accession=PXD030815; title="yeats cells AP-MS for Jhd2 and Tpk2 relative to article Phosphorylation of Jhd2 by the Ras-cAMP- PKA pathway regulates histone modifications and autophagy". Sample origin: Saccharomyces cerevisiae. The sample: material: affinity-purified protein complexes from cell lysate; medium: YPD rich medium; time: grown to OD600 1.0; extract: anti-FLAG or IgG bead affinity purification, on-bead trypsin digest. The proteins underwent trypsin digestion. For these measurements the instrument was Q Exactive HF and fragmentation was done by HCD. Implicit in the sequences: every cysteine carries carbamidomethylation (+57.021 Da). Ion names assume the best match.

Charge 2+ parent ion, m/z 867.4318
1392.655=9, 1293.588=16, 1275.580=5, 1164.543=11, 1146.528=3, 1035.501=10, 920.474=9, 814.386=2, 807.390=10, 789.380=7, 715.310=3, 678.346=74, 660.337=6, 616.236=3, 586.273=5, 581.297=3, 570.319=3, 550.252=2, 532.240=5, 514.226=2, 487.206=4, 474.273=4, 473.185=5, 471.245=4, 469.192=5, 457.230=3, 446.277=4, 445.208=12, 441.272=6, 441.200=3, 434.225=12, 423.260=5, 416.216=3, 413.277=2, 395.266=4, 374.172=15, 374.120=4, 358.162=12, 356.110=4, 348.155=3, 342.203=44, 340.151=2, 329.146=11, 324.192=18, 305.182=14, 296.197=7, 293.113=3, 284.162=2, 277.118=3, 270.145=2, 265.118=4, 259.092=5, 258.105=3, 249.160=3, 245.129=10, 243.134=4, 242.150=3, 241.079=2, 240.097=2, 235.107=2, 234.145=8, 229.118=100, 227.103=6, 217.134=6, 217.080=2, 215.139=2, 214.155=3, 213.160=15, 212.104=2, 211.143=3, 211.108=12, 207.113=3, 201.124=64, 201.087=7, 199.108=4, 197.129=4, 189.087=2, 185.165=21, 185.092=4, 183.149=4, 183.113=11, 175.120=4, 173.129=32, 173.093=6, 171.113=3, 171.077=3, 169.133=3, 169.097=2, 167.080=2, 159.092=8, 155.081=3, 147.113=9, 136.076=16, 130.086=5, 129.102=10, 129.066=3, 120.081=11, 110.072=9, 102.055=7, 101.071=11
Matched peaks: 147.113 = y1 +K, 234.145 = y2 +S, 305.182 = y3 +A, 434.225 = y4 +E, 581.297 = y5 +F, 678.346 = y6 +P, 807.390 = y7 +E, 920.474 = y8 +L, 1035.501 = y9 +D, 1164.543 = y10 +E, 1293.588 = y11 +E, 1392.655 = y12 +V, 229.118 = b2 +EV, 342.203 = b3 +I, 441.272 = b4 +V, 570.319 = b5 +E, 814.386 = b7 +ED, 129.102 = y1-H2O, 130.086 = y1-NH3, 416.216 = y4-H2O, 660.337 = y6-H2O, 789.380 = y7-H2O, 1146.528 = y10-H2O, 1275.580 = y11-H2O, 211.108 = b2-H2O, 324.192 = b3-H2O, 423.260 = b4-H2O, 102.055 = a1, 201.124 = a2, 413.277 = a4, 173.093 = internal-EA-CO, 185.165 = internal-VI-CO, 199.108 = internal-EP-CO, 201.087 = internal-EA, 213.160 = internal-VI, 215.139 = internal-LE-CO, 217.134 = internal-PF-CO, 227.103 = internal-EP, 243.134 = internal-LE, 245.129 = internal-PF, 259.092 = internal-EE, 277.118 = internal-FE, 340.151 = internal-VEE-H2O, 348.155 = internal-FEA, 356.110 = internal-EED-H2O, 358.162 = internal-VEE, 374.120 = internal-EED, 374.172 = internal-EPF, 445.208 = internal-PFEA, 471.245 = internal-IVEE, 473.185 = internal-VEED, 487.206 = internal-EEDL, 532.240 = internal-PFEAS, 120.081 = imm F
Peptide call: EVIVEEDLEPFEASK (prob. 99%)
Mods: none; Theoretical neutral mass: 1732.8407 Da; Precursor mass error: +4.8 ppm; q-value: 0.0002; Protein: Fatty acid synthase subunit alpha (FAS2, P19097); Taxon: Saccharomyces cerevisiae; Specificity: one end was not made by the enzyme; Order not fixed by the main ion series: E1-V2